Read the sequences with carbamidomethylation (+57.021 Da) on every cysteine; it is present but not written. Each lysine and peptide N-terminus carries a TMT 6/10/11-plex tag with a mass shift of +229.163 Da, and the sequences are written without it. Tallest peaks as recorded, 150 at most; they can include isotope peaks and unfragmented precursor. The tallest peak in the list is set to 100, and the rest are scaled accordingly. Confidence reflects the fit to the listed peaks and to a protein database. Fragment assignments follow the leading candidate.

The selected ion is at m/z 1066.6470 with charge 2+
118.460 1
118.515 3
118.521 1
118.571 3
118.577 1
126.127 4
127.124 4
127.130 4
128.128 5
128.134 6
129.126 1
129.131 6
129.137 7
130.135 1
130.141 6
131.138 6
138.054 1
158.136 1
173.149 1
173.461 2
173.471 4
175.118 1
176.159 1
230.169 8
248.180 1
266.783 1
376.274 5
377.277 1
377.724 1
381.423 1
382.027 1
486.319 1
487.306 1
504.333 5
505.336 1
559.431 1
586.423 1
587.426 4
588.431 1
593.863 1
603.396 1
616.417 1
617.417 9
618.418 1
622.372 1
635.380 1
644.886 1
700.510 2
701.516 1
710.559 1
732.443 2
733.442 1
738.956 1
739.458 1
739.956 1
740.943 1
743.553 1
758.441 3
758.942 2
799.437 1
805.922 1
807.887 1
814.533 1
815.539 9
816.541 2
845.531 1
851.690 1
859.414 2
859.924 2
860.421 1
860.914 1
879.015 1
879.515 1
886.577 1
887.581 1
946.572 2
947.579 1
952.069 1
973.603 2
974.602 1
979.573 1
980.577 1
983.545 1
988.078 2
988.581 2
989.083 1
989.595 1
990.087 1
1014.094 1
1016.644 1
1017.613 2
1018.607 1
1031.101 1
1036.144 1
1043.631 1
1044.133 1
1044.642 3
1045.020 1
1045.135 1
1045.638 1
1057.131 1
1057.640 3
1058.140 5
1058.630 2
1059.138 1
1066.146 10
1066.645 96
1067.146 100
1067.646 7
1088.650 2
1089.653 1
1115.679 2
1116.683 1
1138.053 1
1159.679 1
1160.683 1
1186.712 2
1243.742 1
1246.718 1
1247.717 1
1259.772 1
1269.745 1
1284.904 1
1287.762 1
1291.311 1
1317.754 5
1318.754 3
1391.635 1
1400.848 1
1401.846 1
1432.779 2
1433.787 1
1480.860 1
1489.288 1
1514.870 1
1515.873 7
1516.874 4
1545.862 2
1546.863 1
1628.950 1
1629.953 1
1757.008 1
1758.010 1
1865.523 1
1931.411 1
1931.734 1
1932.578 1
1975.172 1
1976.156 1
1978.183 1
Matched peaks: 376.274: y1+ +K, 504.333: y2+ +Q, 617.417: y3+ +I, 732.443: y4+ +D, 845.531: y5+ +L, 946.572: y6+ +T, 1017.613: y7+ +A, 1088.650: y8+ +A, 1159.679: y9+ +A, 1246.718: y10+ +S, 1317.754: y11+ +A, 1432.779: y12+ +D, 1545.862: y13+ +L, 587.426: b1+ +K, 700.510: b2+ +L, 815.539: b3+ +D, 886.577: b4+ +A, 973.603: b5+ +S, 1044.642: b6+ +A, 1115.679: b7+ +A, 1186.712: b8+ +A, 593.863: b8++, 1287.762: b9+ +T, 1400.848: b10+ +L, 1515.873: b11+ +D, 758.441: b11++, 1628.950: b12+ +I, 1757.008: b13+ +Q, 879.015: b13++, 486.319: y2-H2O+, 487.306: y2-NH3+, 1269.745: b9-H2O+, 635.380: b9-H2O++, 559.431: a1+, 1016.644: a6+, 1259.772: a9+, 1057.640: precursor-H2O++, 1058.140: precursor-NH3++, 1066.645: precursor++, 230.169: tag ion, 126.127: reporter, 127.124: reporter, 127.130: reporter, 128.128: reporter, 128.134: reporter, 129.126: reporter, 129.131: reporter, 129.137: reporter, 130.135: reporter, 130.141: reporter, 131.138: reporter, 377.277: y1+ isotope, 505.336: y2+ isotope, 588.431: b1+ isotope, 618.418: y3+ isotope, 701.516: b2+ isotope, 733.442: y4+ isotope, 758.942: b11++ isotope, 816.541: b3+ isotope, 879.515: b13++ isotope, 887.581: b4+ isotope, 947.579: y6+ isotope, 974.602: b5+ isotope, 1045.638: b6+ isotope, 1067.146: precursor++ isotope, 1067.646: precursor++ 2nd isotope, 1089.653: y8+ isotope, 1116.683: b7+ isotope, 1160.683: y9+ isotope, 1247.717: y10+ isotope, 1318.754: y11+ isotope, 1401.846: b10+ isotope, 1433.787: y12+ isotope, 1516.874: b11+ isotope, 1546.863: y13+ isotope, 1629.953: b12+ isotope, 1758.010: b13+ isotope
Assignment: KLDASAAATLDIQK
Reliability: secure
Alternatives: none close
Modifications: only the fixed ones
Error: -1.2 ppm
Measured neutral mass: 2131.279 Da
Order not fixed by the main ion series: none

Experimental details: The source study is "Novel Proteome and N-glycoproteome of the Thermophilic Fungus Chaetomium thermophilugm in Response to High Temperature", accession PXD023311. The sample comes from Thermochaetoides thermophila. Sample conditions: strain: CGMCC 3.17990; material: mycelium; medium: CCM medium; time: 3 days growth; temperature: 30, 50 and 55 °C mixed in one TMT set; fraction: 11. The sample was digested using trypsin. Recorded with HCD fragmentation (instrument: Q Exactive Plus).